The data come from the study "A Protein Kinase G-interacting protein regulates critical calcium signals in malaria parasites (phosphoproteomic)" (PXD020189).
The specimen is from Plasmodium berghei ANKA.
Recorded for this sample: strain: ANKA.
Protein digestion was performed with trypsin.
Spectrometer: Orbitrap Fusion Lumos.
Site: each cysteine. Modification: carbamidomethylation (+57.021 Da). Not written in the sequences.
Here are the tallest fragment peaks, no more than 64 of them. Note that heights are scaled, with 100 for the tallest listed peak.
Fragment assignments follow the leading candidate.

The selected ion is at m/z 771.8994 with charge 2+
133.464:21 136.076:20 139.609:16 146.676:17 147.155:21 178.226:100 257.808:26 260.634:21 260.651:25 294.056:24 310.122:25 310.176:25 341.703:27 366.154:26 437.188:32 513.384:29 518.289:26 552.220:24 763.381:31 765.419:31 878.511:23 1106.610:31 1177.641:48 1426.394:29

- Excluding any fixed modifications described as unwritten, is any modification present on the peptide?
  No reportable modification.

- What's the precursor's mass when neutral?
  1541.784 Da, which is the difference m/z − 1.00728 multiplied by 2.

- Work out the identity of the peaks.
  310.176: y2
765.419: y6
878.511: y7
1106.610: y9
1177.641: y10
366.154: b3
437.188: b4
552.220: b5
763.381: p-NH3(2+)
136.076: immonium Y

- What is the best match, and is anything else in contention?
  1. NNHADLILLDNYK: confident

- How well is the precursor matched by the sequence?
  The error is +0.3 ppm, given a calculated m/z of 771.8992.